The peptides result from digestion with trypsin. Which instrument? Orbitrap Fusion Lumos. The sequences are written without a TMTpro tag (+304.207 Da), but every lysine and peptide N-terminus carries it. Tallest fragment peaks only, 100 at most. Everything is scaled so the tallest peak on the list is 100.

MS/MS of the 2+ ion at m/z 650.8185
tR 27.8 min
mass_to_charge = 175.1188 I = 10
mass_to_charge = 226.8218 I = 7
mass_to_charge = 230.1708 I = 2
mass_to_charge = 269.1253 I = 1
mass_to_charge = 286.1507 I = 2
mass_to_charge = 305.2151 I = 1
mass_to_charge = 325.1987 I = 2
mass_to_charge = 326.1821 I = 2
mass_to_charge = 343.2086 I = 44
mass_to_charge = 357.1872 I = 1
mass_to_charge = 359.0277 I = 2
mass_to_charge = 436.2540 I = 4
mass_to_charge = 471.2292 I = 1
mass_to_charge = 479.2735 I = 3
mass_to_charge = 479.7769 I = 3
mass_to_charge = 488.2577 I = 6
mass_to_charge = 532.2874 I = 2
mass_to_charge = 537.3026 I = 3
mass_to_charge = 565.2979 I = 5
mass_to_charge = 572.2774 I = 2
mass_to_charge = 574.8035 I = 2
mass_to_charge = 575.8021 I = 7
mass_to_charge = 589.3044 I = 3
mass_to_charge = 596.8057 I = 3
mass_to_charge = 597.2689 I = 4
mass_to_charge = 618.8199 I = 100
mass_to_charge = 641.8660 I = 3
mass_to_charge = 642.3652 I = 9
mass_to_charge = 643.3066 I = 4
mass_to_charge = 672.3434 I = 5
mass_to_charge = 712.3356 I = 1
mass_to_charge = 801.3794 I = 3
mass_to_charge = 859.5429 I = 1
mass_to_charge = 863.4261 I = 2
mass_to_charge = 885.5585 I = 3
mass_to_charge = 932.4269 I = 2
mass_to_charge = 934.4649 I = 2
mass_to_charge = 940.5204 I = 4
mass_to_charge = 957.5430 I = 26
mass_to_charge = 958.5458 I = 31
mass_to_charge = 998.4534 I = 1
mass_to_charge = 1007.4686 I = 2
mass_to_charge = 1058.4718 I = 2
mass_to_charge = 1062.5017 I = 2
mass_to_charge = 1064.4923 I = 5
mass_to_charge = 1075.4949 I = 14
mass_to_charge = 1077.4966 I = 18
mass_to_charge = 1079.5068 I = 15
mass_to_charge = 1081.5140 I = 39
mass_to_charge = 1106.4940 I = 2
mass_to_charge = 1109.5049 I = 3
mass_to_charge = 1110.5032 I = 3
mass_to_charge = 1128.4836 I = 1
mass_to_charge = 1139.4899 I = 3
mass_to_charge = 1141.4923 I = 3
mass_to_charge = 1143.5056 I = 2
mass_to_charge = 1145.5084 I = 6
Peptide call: MEM[+15.9949]TNAQR
Confidence: 0.90
Modified residues: oxidation on M3; Molecular formula: C45[13C]7H90N14[15N]2O18S2; Bonds covered: 6 of 7; Precursor neutral mass: 1299.622 Da
Fragment ions:
y1	175.1188
y2-NH3	286.1507
whole tag	305.2151
y3-NH3	357.1872
b1	436.2540
y4-NH3	471.2292
y4	488.2577
a2	537.3026
b2	565.2979
y5-NH3	572.2774
y5	589.3044
precursor-CH4SO++	618.8199
y6-CH4SO	672.3434
b3	712.3356
y7-CH4SO	801.3794
b5-CH4SO	863.4261
b6-CH4SO	934.4649
b6	998.4534